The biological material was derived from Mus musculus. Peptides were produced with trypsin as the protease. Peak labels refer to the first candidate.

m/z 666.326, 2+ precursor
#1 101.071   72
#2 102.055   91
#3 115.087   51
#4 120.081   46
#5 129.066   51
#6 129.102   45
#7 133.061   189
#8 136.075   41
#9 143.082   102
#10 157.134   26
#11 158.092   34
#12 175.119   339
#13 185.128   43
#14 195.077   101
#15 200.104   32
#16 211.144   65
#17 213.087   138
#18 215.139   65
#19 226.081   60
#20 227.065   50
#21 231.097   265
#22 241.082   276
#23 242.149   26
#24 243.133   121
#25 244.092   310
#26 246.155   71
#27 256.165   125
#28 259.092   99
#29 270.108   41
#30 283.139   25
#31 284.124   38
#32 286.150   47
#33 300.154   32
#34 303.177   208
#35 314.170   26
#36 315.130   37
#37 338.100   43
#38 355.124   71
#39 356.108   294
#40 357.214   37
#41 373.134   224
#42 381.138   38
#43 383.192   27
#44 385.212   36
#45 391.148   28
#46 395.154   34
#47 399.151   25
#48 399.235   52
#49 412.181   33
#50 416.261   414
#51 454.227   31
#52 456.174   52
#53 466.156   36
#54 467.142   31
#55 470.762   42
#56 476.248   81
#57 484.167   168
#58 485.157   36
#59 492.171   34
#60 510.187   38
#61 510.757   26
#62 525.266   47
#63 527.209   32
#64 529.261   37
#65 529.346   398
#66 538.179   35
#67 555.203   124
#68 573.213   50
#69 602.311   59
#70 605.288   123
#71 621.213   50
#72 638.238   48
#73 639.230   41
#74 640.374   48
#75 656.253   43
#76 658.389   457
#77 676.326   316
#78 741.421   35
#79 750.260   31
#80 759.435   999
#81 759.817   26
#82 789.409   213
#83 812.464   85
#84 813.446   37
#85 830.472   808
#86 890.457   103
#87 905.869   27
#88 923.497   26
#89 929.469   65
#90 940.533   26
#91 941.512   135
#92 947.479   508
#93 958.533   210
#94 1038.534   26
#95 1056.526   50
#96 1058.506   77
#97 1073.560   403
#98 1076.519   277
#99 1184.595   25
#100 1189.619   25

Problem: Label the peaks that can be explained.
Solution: 175.12: y_1, 303.18: y_2, 416.26: y_3, 529.35: y_4, 658.39: y_5, 759.44: y_6, 830.47: y_7, 958.53: y_8, 1073.56: y_9, 259.09: b_2, 573.21: b_5, 158.09: y_1-NH3, 286.15: y_2-NH3, 399.24: y_3-NH3, 640.37: y_5-H2O, 741.42: y_6-H2O, 812.46: y_7-H2O, 813.45: y_7-NH3, 941.51: y_8-NH3, 470.76: y_8-H2O²⁺, 1056.53: y_9-NH3, 1184.60: y_10-H2O, 241.08: b_2-H2O, 356.11: b_3-H2O, 484.17: b_4-H2O, 555.20: b_5-H2O, 656.25: b_6-H2O, 102.06: a_1, 231.10: a_2, 200.10: internal QA, 215.14: internal EI-CO, 242.15: internal LQ, 243.13: internal EI, 244.09: internal DQ, 315.13: internal DQA, 355.12: internal EDQ-H2O, 373.13: internal EDQ, 101.07: Q immonium

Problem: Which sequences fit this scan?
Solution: EEDQATEILQR
Confidence in the match: confident

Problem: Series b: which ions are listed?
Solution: b2 and b5.

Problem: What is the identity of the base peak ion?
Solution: It is y_6 at m/z 759.435: the last 6 residues (TEILQR), charge 1+.

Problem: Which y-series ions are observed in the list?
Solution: y1, y2, y3, y4, y5, y6, y7, y8 and y9.